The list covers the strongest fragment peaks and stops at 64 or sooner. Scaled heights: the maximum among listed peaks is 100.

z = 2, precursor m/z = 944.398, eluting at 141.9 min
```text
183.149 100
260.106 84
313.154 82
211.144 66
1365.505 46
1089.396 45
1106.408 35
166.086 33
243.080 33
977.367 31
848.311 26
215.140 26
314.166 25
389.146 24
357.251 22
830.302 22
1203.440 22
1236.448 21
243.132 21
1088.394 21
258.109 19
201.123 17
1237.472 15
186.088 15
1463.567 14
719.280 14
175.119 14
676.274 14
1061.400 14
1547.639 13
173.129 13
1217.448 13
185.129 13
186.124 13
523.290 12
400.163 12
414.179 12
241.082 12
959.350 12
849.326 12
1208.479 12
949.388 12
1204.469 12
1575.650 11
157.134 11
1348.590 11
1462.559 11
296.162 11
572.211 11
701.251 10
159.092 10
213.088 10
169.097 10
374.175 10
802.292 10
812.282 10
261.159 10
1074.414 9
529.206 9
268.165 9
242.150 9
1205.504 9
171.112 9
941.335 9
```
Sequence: MQEEGDFDHFEPIFF [99%]
Mods: none
Calculated monoisotopic mass: 1886.7822 Da
Explained intensity: 37%
Bond coverage: 8 of 14
Protein: Aspartate-semialdehyde dehydrogenase (asd, Q1LKH8)
Measured neutral mass: 1886.781 Da
Termini: one end was not made by the enzyme
Order not fixed by the main ion series: M1-Q2, E4-H9
What each peak is: y1 at 166.086; b2-NH3 at 243.080; b2 at 260.106; y2 at 313.154; b3 at 389.146; internal FDH at 400.163; internal HFE at 414.179; y4 at 523.290; internal DHFE at 529.206; a9 at 1061.400; b9 at 1089.396; b10 at 1236.448; b11 at 1365.505; b12 at 1462.559; b12 13C at 1463.567; a13 at 1547.639; b13 at 1575.650

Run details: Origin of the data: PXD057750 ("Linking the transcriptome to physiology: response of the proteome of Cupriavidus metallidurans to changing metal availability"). The sample was obtained from Cupriavidus metallidurans CH34. Sample details: medium: Tris-buffered mineral salt medium with sodium gluconate. The proteins had been digested by trypsin. Data were collected with HCD fragmentation on Orbitrap Exploris 480.